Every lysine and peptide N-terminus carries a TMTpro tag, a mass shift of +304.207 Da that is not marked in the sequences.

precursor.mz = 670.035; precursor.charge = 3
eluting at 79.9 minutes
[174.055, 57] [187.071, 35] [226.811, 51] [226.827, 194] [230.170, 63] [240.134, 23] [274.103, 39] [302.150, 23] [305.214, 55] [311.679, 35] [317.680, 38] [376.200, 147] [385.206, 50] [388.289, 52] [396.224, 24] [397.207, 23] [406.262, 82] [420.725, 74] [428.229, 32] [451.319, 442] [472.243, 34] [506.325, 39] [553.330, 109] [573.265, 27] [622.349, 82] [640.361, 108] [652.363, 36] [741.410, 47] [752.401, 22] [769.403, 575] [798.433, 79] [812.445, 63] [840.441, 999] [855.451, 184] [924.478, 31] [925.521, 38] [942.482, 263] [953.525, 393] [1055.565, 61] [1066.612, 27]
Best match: TFSEAIISGEW(+31.99)K 0.90
Chemical formula: C79[13C]14H144N16[15N]4O28 | Backbone bonds with an ion: 10 of 11 | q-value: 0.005 | Precursor neutral mass: 2007.083 Da
Peak assignments:
187.071 int(GE)
274.103 int(SGE)
305.214 cleaved tag
406.262 b1
428.229 y4 2+
451.319 y1
553.330 b2
622.349 b3-H2O
640.361 b3
652.363 y2-NH3
741.410 a4
769.403 b4
798.433 y3
812.445 a5
840.441 b5
855.451 y4
924.478 y5-H2O
942.482 y5
953.525 b6
1055.565 y6
1066.612 b7

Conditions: The digest was prepared with trypsin. What were the spectra measured on? Orbitrap Fusion Lumos.